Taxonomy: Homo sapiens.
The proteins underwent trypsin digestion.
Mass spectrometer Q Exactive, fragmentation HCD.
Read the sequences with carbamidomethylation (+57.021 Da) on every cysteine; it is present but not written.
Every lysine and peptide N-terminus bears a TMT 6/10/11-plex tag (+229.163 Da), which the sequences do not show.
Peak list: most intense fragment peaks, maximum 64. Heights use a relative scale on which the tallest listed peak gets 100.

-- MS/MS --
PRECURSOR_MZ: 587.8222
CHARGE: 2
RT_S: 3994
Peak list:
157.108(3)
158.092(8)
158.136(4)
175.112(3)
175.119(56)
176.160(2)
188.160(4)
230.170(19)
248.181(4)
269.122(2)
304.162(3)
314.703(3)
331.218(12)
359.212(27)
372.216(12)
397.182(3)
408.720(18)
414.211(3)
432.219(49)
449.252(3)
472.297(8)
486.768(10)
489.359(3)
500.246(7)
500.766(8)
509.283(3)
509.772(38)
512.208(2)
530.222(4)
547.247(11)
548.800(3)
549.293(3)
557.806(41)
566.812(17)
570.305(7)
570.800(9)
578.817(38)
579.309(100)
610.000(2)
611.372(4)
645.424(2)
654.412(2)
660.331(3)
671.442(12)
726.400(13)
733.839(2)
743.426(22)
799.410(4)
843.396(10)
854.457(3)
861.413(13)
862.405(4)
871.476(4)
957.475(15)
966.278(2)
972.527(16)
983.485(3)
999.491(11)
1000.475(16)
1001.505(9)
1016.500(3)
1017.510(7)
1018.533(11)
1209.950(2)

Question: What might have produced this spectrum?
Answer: EIRDQER
Probability: 0.98

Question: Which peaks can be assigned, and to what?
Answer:
- 157.11: y1-H2O
- 158.09: y1-NH3
- 175.12: y1
- 230.17: intact tag
- 304.16: y2
- 331.22: a1
- 359.21: b1
- 372.22: b4++
- 408.72: y6++
- 414.21: y3-H2O
- 432.22: y3
- 472.30: b2
- 500.77: b6++
- 530.22: y4-NH3
- 547.25: y4
- 578.82: prec-H2O++
- 579.31: prec-NH3++
- 611.37: b3-NH3
- 726.40: b4-NH3
- 743.43: b4
- 799.41: y6-NH3
- 854.46: b5-NH3
- 871.48: b5

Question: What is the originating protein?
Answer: Villin-1 (VIL1, P09327), residues 196 to 202.

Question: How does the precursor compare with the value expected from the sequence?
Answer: Calculated m/z 587.8225 implies an error of -0.5 ppm.